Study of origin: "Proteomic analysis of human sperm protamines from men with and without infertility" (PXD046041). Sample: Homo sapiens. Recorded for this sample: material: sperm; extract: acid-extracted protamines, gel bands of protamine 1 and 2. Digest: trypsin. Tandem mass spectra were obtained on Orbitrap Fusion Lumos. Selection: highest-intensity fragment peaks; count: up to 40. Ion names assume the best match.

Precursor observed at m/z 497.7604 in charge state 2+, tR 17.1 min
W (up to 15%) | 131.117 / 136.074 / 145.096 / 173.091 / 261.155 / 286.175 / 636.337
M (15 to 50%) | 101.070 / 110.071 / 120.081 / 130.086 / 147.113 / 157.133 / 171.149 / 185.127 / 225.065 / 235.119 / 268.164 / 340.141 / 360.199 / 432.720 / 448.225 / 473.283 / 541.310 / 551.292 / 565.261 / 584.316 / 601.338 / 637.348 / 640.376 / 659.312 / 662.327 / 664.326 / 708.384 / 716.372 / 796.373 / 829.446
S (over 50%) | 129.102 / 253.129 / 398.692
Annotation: 147.113 = y1; 659.312 = y4; 796.373 = y5; 398.692 = y5^2+; 448.225 = y6^2+; 129.102 = y1-H2O; 130.086 = y1-NH3; 171.149 = a2; 110.071 = Imm-H; 120.081 = Imm-F; 136.074 = Imm-Y
Hits:
  VVHW(ox)YFK (prob. 0.70)